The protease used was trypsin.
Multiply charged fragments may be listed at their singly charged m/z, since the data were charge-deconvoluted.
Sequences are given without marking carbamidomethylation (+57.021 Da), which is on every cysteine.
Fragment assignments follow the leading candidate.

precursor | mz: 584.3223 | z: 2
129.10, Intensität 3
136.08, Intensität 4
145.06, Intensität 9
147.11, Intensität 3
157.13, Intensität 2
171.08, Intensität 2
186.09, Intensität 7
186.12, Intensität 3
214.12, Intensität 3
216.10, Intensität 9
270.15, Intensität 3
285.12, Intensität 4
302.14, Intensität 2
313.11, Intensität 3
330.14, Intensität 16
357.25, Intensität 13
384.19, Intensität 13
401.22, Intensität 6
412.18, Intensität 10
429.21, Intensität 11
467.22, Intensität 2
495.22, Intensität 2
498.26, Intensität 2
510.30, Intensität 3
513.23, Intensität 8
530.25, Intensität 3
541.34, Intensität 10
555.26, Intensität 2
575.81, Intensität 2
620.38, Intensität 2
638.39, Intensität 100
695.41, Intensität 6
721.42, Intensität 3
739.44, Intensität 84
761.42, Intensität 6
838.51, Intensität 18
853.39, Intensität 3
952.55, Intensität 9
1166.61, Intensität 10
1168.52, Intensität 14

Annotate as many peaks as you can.
147.11 is y1, 357.25 is y3, 541.34 is y5, 638.39 is y6, 739.44 is y7, 838.51 is y8, 952.55 is y9, 145.06 is b2, 216.10 is b3, 330.14 is b4, 429.21 is b5, 530.25 is b6, 129.10 is y1-H2O, 620.38 is y6-H2O, 721.42 is y7-H2O, 313.11 is b4-NH3, 412.18 is b5-NH3, 513.23 is b6-NH3, 302.14 is a4, 401.22 is a5, 575.81 is p-NH3²⁺, 186.09 is int(AN), 186.12 is int(NV-CO), 214.12 is int(NV)

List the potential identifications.
SGANVTPPSPLK - 99%

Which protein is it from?
Ribonuclease H2 subunit B (LOC113492825, A0A7E5VDC9, Trichoplusia ni), residues 9 to 20.

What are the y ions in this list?
y1, y3, y5, y6, y7, y8 and y9.

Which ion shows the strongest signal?
Ion y6 is the peak at m/z 638.39: the last 6 residues (PPSPLK), charge 1+.

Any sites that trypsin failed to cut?
Missed sites: 0.